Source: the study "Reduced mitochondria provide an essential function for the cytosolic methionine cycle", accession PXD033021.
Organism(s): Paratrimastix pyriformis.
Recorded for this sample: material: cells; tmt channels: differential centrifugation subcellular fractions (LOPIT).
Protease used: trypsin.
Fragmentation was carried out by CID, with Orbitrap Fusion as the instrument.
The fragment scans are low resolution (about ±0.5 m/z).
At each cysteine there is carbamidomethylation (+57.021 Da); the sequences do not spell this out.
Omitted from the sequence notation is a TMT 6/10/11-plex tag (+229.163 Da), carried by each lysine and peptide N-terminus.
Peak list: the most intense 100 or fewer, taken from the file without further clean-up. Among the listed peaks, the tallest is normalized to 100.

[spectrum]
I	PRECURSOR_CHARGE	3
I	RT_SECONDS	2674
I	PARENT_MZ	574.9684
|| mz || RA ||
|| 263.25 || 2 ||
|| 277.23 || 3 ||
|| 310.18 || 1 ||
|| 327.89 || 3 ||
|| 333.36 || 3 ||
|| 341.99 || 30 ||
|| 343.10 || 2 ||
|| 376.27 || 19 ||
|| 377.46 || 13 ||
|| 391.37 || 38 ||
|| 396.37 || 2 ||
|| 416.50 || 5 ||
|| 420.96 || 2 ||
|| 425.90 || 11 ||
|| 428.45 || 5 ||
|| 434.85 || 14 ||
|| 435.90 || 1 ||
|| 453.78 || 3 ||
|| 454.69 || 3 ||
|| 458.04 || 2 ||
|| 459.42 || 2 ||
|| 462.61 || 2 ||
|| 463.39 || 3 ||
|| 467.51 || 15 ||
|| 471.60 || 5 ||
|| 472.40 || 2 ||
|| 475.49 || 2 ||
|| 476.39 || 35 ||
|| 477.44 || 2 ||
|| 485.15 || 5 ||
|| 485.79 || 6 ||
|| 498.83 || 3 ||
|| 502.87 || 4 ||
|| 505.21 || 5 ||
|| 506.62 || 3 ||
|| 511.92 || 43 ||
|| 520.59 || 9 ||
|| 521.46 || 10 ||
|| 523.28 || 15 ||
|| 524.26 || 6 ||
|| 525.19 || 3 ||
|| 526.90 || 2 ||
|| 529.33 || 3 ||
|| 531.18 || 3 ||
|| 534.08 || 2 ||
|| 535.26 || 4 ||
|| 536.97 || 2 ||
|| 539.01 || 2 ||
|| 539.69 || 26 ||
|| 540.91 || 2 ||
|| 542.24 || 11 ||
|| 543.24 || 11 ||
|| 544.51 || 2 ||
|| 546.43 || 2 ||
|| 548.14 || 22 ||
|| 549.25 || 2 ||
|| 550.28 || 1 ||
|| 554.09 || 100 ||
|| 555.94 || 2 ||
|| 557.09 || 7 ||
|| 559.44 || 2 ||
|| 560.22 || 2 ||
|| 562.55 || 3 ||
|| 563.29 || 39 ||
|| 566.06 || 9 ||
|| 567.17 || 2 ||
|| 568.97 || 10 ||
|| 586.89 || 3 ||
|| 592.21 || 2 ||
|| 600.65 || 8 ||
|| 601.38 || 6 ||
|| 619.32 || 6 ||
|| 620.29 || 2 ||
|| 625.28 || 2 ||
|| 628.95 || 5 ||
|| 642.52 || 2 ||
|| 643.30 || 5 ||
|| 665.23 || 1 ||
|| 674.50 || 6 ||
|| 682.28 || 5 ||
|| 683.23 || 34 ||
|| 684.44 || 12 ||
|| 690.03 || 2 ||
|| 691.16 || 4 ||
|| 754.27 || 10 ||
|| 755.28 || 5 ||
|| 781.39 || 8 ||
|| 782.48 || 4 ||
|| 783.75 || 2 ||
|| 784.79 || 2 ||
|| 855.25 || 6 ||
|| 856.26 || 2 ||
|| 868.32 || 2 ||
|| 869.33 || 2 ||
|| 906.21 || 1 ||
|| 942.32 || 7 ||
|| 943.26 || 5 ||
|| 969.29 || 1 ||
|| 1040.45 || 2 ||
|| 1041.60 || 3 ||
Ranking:
1) VSHEVSTACM(ox)K (confidence 99%)
PTMs: oxidation on M10
Calculated monoisotopic mass: 1721.8846 Da
Mass error: -0.7 ppm
Explained intensity: 42%
Bonds covered: 7 of 10
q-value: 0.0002
Species: Paratrimastix pyriformis
Residues the ladder does not order: V1-E4
Peak identities: y1 = 376.27 | y2 = 523.28 | y3 = 683.23 | y4 = 754.27 | y6 = 942.32 | y7²⁺ = 521.46 | b4 = 682.28 | b5 = 781.39 | b5²⁺ = 391.37 | b6²⁺ = 434.85 | b8 = 1040.45 | b9²⁺ = 600.65 | y2-H2O = 505.21 | b3-H2O = 535.26 | b6-H2O²⁺ = 425.90 | b7-H2O²⁺ = 476.39 | b8-H2O²⁺ = 511.92 | b4²⁺ or y3²⁺ = 341.99 | precursor-H2O³⁺ = 568.97 | y2 M+1 = 524.26 | y4 M+1 = 755.28 | b5 M+1 = 782.48 | y6 M+1 = 943.26